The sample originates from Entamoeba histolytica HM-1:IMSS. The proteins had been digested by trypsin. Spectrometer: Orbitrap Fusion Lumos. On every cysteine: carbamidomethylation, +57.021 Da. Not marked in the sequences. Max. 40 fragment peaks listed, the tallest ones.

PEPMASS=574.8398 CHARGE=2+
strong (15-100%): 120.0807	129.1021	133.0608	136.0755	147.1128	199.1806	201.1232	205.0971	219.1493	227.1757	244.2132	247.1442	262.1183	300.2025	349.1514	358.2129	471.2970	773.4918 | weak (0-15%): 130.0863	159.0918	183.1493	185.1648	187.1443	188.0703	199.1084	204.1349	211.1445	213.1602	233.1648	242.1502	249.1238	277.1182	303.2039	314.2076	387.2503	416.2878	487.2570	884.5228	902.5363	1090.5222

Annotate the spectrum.
147.1128	y1
204.1349	y2
303.2039	y3
416.2878	y4
773.4918	y7
387.2503	y7++
902.5363	y8
247.1442	b2
129.1021	y1-H2O
130.0863	y1-NH3
884.5228	y8-H2O
219.1493	a2
358.2129	int(PLF)
471.2970	int(PLFI)
487.2570	int(FEPL)
120.0807	imm(F)

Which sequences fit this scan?
VFEPLFIVGK, probability 0.99